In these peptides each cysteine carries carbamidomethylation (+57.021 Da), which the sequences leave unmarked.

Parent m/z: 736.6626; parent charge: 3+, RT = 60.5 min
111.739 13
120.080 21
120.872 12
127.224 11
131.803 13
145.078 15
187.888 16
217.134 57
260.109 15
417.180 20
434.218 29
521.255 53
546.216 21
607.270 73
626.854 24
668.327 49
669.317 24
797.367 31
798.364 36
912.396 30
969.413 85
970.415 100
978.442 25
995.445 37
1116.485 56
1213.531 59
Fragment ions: 434.218 = y4 | 521.255 = y5 +S | 668.327 = y6 +F | 797.367 = y7 +E | 912.396 = y8 +D | 969.413 = y9 +G | 1116.485 = y10 +F | 1213.531 = y11 +P | 607.270 = y11^2 | 995.445 = b8 | 260.109 = b2-18 | 978.442 = b8-17 | 417.180 = int(PFGD) | 120.080 = immonium F | 970.415 = y9 13C
Possible peptides:
* NYKMDTLEPFGDEFSGMAR, probability 90%
PTMs: none | Calculated monoisotopic mass: 2206.9663 Da | Share of listed intensity explained: 74% | Backbone bonds with an ion: 8 of 18 | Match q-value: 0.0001 | Protein match: Semaphorin-6A (SEMA6A, Q9H2E6) | Protein positions: 146-164 | Protein's organism: Homo sapiens | Precursor neutral mass: 2206.966 Da

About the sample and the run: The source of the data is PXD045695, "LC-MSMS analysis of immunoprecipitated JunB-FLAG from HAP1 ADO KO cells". The biological source of the sample is Homo sapiens. The sample: strain: HAP1; material: cells; genotype: ADO knockout, transfected with JUNB-FLAG plasmid; health: chronic myelogenous leukemia derived cell line; treatment: non-targeting control siRNA; dose: 25 nM siRNA; medium: IMDM; extract: JUNB-FLAG immunoprecipitation (Flag-Trap), Arg-C digest. Measured on Orbitrap Eclipse (HCD).